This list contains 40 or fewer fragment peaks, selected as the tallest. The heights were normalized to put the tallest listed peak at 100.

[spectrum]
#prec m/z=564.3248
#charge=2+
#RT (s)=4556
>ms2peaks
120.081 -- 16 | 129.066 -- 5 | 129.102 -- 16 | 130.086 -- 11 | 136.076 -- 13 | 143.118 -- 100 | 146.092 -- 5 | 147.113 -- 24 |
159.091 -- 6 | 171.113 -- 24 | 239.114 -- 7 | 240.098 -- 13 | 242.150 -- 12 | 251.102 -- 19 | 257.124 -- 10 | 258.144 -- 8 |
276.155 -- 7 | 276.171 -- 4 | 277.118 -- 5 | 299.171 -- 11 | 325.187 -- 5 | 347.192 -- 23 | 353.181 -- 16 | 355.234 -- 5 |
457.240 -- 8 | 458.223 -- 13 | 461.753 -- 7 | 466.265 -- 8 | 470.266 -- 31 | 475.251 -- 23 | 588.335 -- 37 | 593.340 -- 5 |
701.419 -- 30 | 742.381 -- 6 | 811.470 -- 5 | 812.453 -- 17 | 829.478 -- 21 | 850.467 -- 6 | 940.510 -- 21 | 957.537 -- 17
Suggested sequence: GIQQLLQAEK - 99%
Modified residues: none; Calculated mass: 1126.6346 Da; Mass error: +0.4 ppm; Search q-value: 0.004; Measured neutral mass: 1126.635 Da; Peptide ends: one end was not made by the enzyme; Residues whose order the peaks leave open: G1-I2
Fragment annotation:
129.102  y1-H2O
130.086  y1-NH3
143.118  a2
147.113  y1
171.113  b2
242.150  internal IQ
257.124  internal QQ
258.144  y2-H2O
276.155  y2
299.171  b3
347.192  y3
355.234  internal QLL
457.240  y4-H2O
458.223  y4-NH3
470.266  y8-H2O^2
475.251  y4
588.335  y5
701.419  y6
811.470  y7-H2O
812.453  y7-NH3
829.478  y7
940.510  y8-NH3
957.537  y8

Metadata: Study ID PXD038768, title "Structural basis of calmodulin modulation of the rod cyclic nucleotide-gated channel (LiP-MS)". The material is from Bos taurus. Protease for the digest: trypsin. The spectra come from Orbitrap Exploris 480, and fragmentation was by HCD.